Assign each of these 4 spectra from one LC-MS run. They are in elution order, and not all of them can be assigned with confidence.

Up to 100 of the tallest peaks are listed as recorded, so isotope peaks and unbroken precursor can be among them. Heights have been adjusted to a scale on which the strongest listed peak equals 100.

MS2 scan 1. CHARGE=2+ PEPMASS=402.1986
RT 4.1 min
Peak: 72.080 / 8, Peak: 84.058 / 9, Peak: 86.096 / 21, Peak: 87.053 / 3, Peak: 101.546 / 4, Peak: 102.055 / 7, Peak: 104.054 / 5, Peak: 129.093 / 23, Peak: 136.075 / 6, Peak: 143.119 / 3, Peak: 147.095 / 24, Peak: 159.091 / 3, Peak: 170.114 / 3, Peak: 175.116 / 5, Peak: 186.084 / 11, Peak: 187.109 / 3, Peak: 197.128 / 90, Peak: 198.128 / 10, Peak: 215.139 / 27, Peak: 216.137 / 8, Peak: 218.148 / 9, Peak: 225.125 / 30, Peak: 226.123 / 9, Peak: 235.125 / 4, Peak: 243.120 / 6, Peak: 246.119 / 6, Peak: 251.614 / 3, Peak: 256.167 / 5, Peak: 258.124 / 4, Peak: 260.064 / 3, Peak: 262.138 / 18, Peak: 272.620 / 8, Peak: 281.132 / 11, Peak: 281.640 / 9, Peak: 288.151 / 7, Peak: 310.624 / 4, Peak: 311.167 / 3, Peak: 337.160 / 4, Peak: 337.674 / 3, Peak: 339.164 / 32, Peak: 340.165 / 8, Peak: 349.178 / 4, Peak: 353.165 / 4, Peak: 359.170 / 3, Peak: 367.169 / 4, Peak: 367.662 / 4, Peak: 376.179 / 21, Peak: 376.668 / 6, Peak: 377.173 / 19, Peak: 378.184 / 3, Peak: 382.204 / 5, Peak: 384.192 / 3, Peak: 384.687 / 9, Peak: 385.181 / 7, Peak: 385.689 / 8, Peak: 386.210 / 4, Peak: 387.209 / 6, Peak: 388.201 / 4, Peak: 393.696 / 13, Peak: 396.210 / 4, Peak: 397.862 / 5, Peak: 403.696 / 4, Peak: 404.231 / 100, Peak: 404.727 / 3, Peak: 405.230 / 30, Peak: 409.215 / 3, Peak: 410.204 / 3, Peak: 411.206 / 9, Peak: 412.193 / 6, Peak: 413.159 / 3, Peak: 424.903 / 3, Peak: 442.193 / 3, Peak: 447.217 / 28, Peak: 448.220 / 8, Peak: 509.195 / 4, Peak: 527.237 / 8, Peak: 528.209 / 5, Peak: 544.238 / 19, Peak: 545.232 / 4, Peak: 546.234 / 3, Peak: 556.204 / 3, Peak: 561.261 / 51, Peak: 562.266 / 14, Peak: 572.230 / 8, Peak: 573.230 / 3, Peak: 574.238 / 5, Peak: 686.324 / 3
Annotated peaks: y2 +DK (262.138); y3 +N (376.179); y4 +A (447.217); y5 +N (561.261); y5(2+) (281.132); y6(2+) +I (337.674); y5-17 (544.238); y5-17(2+) (272.620); b2-18 (225.125); b3-18 (339.164); b4-18 (410.204); a1 (102.055); a2 (215.139); imm(L/I) (86.096); b3-18 isotope (340.165); y4 isotope (448.220); y5 isotope (562.266)
Sequence: EINANDK
Reliability: almost certain
Close rivals: none close
PTMs: none; Formula: C32H54N10O14; Order taken from the database: D6-K7

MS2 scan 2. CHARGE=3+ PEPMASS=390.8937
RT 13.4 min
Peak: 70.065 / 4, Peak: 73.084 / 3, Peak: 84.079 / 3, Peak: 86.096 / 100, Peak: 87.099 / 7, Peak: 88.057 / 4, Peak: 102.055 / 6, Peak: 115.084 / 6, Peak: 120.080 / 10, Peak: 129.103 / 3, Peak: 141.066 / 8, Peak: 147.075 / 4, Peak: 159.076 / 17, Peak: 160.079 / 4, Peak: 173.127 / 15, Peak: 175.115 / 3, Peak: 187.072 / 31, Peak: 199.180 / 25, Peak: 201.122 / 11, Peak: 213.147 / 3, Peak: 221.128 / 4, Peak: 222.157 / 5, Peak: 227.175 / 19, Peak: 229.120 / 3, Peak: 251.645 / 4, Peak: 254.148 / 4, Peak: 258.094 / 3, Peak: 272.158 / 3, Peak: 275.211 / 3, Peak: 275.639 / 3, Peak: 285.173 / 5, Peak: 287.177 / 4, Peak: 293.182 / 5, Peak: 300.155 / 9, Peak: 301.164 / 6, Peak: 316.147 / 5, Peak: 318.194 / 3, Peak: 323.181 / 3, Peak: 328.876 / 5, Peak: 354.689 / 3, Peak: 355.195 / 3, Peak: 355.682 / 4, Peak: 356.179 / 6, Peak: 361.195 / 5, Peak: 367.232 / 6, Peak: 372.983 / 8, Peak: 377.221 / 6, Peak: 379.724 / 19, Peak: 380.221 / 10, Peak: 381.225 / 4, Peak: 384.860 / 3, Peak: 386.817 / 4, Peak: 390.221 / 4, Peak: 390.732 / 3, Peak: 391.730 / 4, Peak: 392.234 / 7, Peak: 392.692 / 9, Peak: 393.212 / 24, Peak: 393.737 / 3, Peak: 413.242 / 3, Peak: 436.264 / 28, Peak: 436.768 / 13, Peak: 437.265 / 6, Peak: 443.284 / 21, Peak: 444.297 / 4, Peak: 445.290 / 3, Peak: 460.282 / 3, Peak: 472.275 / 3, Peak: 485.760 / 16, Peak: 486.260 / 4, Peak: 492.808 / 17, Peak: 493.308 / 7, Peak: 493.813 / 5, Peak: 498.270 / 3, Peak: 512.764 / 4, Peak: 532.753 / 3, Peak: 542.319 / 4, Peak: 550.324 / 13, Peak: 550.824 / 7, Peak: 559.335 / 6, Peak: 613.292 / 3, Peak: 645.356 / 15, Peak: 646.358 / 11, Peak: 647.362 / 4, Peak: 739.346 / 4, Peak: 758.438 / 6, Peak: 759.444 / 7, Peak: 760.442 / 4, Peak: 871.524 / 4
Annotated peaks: y2 +KK (275.211); y6 (645.356); y6(2+) (323.181); y7 +L (758.438); y7(2+) (379.724); y8 +L (871.524); y8(2+) (436.264); y9(2+) +I (492.808); y9(3+) (328.876); y10(2+) +D (550.324); b2 +AD (187.072); b3 +I (300.155); b4 +L (413.242); y1-18 (129.103); a2 (159.076); a3 (272.158); int LS-28 (173.127); int IL-28 (199.180); int LS (201.122); int IL (227.175); int DI (229.120); int LSD (316.147); imm(P) (70.065); imm(K-17) (84.079); imm(L/I) (86.096); imm(L/I) isotope (87.099); a2 isotope (160.079); y8(2+) isotope (436.768); y9(2+) isotope (493.308); y9(2+) 2nd isotope (493.813); y10(2+) isotope (550.824); y6 isotope (646.358); y6 2nd isotope (647.362)
Sequence: ADILLSDPAKK
Reliability: almost certain
Close rivals: none close
PTMs: none; Formula: C52H91N13O17; From protein: Competence protein ComEA helix-hairpin-helix repeat protein (MEALZ_0383, G4SXM8); Order taken from the database: S6-A9

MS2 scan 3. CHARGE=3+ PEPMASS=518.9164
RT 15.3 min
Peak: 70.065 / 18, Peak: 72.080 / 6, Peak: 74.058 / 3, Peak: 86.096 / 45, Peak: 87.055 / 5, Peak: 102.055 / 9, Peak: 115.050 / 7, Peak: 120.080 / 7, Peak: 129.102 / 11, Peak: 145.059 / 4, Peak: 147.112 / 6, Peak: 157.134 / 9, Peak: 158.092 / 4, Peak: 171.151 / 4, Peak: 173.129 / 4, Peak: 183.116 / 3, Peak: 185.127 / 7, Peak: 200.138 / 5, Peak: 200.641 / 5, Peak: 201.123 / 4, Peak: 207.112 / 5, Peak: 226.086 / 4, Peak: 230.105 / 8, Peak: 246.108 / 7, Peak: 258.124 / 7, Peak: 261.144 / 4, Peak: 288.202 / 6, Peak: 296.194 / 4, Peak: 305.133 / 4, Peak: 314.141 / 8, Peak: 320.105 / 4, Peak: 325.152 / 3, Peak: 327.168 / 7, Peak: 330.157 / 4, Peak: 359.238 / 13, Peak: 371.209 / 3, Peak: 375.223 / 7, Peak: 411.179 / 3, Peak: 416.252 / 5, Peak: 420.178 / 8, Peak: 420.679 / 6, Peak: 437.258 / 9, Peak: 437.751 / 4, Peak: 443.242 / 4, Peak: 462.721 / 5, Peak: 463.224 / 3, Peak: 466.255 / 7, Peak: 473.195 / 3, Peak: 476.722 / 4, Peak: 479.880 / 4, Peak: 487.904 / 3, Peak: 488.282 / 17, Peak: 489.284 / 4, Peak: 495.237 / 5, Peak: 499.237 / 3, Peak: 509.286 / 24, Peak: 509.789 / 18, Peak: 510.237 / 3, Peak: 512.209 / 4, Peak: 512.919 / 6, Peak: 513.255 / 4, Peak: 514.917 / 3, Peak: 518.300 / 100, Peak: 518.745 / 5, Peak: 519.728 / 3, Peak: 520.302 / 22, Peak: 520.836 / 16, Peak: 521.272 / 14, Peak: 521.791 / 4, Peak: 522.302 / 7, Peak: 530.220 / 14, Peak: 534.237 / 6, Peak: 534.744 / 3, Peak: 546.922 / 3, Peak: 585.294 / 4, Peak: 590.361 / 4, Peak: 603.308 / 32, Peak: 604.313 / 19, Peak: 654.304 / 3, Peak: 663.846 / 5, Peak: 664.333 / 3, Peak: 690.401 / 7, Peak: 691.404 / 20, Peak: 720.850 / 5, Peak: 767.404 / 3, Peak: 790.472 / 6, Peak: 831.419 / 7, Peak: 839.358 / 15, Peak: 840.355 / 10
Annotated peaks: y2 +IR (288.202); y3 +A (359.238); y4 +E (488.282); y5 +D (603.308); y7 +DL (831.419); y13(2+) (720.850); b2 +GG (115.050); b5 +DDK (473.195); b6 +G (530.220); b7(2+) +P (314.141); b9 +PD (839.358); b9(2+) (420.178); b10(2+) +L (476.722); b11(2+) +D (534.237); y1-17 (158.092); y5-18 (585.294); b6-18 (512.209); b7-18(2+) (305.133); b9-18(2+) (411.179); a2 (87.055); precursor-18(3+) (512.919); int AI-28 (157.134); int AI (185.127); imm(P) (70.065); imm(L/I) (86.096); imm(E) (102.055); b9(2+) isotope (420.679); y4 isotope (489.284); precursor-18(3+) isotope (513.255); b11(2+) isotope (534.744); y5 isotope (604.313); b9 isotope (840.355)
Sequence: GGDDKGPPDLDEAIR
Reliability: almost certain
Close rivals: none close
PTMs: none; Formula: C64H103N19O26; From protein: Protein HflK (hflK, G4T2J8); Order taken from the database: D3-K5, I14-R15

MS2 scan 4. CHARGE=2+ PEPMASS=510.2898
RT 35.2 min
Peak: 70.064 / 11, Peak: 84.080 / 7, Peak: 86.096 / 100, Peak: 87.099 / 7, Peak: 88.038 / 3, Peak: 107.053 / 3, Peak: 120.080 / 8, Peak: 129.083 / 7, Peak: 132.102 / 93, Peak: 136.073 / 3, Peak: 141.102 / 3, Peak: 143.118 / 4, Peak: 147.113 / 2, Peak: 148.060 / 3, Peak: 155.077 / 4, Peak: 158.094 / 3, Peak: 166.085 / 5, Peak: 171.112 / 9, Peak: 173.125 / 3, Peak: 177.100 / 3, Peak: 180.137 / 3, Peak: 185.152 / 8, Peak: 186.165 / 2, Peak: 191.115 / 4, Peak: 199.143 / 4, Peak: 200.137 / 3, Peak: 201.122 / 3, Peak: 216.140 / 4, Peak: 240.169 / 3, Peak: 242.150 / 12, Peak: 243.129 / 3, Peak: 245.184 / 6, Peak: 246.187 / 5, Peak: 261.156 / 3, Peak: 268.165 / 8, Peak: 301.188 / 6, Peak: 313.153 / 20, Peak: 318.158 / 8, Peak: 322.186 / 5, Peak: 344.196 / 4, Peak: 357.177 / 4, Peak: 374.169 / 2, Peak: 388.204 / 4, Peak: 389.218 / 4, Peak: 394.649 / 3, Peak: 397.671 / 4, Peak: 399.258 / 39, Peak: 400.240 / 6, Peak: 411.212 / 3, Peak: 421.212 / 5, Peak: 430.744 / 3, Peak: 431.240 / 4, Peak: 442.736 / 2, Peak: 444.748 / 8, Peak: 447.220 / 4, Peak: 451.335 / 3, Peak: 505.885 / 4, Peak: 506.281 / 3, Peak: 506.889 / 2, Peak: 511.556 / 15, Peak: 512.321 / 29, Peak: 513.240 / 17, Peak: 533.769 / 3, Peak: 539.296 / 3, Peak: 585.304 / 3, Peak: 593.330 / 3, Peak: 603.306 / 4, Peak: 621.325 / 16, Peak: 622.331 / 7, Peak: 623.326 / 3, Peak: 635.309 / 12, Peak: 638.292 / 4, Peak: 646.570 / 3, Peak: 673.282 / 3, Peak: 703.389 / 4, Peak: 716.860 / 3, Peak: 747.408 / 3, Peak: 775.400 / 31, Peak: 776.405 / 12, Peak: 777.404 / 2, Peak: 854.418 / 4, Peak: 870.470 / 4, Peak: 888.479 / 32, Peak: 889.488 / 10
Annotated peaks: y1 +I (132.102); y2 +L (245.184); y4 +PG (399.258); b5 (621.325); b7 +PG (775.400); b7(2+) (388.204); b8 +L (888.479); b8(2+) (444.748); b5-18 (603.306); b8-18 (870.470); a5 (593.330); a7 (747.408); int GL-28 (143.118); int GL (171.112); int LPG (268.165); imm(P) (70.064); imm(K-17) (84.080); imm(L/I) (86.096); imm(Y) (136.073); imm(L/I) isotope (87.099); b5 isotope (622.331); b7 isotope (776.405); b7 2nd isotope (777.404); b8 isotope (889.488)
Sequence: KYSELPGLI
Reliability: more likely than not
Close rivals: none close

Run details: Material from Methylotuvimicrobium alcaliphilum 20Z was analysed. Experimental condition: material: cells; medium: Pi medium with methane. Enzymatic digestion was performed using trypsin. For these measurements the instrument was 6550 iFunnel Q-TOF LC/MS.